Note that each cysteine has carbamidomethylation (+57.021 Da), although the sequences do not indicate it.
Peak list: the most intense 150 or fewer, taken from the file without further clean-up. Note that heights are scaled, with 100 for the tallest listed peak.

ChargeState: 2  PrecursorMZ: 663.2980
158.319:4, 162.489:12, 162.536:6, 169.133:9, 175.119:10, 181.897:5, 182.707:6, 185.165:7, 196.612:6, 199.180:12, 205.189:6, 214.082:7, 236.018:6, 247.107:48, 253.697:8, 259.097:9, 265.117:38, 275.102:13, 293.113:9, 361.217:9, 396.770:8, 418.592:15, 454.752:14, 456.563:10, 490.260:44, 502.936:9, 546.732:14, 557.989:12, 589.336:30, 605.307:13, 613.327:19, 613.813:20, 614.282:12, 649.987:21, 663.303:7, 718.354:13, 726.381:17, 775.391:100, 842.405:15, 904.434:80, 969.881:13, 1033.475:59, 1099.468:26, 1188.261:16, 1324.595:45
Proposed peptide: EYEEGEVESVR
Probability: 0.99
PTMs: none
Theoretical neutral mass: 1324.5783 Da
Precursor error: +2.4 ppm
Backbone bonds with an ion: 6 of 10
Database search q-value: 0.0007
From protein: Diacylglycerol lipase-alpha (LOC113105662, A0A6P6PNL7)
Residues: 909-919
Measured neutral mass: 1324.581 Da
Matched peaks: 775.391 = y7 | 904.434 = y8 | 1033.475 = y9 | 490.260 = y4 | 265.117 = a2 | 275.102 = b2-H2O | 175.119 = y1 | 293.113 = b2 | 361.217 = y3

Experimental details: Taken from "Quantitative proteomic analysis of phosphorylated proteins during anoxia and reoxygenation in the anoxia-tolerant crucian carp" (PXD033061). This one is from Carassius carassius. Conditions of this sample: material: brain; extract: phosphopeptides (TiO2 enrichment). Enzymatic digestion was performed using trypsin. Tandem mass spectra were obtained on Q Exactive.